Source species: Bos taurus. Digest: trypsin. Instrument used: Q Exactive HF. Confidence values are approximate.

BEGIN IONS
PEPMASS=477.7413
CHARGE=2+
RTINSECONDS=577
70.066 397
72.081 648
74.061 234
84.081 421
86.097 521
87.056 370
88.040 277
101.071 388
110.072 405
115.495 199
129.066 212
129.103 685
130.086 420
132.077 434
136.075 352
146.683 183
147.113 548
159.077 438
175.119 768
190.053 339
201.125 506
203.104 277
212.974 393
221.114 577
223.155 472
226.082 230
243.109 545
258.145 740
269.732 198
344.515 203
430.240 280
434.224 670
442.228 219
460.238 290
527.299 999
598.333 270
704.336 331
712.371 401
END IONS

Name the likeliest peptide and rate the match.
NQNAPPASR
Posterior probability: 99%

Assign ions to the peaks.
175.119 → y1+
430.240 → y4+
527.299 → y5+
598.333 → y6+
712.371 → y7+
243.109 → b2+
226.082 → b2-NH3+
87.056 → a1+
70.066 → immonium P
101.071 → immonium Q

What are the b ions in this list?
b2.

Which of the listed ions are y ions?
y1, y4, y5, y6 and y7.

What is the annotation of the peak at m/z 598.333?
Identity of m/z 598.333: y6+ - the last 6 residues (APPASR), charge 1+.

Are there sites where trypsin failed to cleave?
No missed sites.